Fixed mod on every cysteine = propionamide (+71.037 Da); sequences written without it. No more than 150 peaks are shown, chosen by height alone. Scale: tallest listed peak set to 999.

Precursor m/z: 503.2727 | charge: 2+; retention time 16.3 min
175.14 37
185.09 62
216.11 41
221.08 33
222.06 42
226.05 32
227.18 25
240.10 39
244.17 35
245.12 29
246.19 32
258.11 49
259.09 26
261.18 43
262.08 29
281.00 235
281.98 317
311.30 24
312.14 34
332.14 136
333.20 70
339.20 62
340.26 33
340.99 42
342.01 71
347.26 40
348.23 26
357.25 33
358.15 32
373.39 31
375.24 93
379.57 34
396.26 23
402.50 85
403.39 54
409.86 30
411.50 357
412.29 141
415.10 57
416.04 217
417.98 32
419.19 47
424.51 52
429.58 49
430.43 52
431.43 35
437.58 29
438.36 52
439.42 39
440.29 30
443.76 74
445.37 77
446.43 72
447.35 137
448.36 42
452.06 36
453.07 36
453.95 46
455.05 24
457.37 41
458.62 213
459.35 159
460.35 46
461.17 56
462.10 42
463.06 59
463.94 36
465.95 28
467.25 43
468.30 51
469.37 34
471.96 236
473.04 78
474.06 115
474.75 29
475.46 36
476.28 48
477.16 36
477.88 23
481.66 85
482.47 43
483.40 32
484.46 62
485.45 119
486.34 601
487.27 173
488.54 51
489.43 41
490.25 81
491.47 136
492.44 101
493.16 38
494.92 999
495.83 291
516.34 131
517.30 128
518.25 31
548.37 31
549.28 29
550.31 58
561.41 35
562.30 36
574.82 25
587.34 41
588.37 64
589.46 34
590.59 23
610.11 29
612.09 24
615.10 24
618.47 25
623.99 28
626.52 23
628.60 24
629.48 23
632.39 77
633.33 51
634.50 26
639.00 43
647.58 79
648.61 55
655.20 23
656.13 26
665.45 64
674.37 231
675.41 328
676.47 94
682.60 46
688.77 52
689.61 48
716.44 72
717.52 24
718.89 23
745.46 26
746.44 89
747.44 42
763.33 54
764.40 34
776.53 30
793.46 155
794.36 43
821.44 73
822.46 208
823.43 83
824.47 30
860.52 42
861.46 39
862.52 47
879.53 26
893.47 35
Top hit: LAM(+15.99)SAALANK (99%)
Monoisotopic mass: 1004.5325 Da
Error: -1.6 ppm
Explained intensity: 12%
Cleavages seen: 5 of 9
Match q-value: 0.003
Observed mass: 1004.531 Da
Residues the ladder does not order: L1-A2, M3-S4, L7-A8, N9-K10
Interpreted peaks:
185.09 → b2
261.18 → y2
332.14 → y3 or b3
411.50 → y8++
419.19 → b4
445.37 → y4
490.25 → b5
516.34 → y5
587.34 → y6
674.37 → y7 or b7
745.46 → b8
821.44 → y8

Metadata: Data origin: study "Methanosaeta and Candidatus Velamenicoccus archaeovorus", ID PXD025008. Protease for the digest: trypsin. Instrument: LTQ Orbitrap Velos; fragmentation: CID. Fragment masses are of low resolution, good to about 0.5 m/z.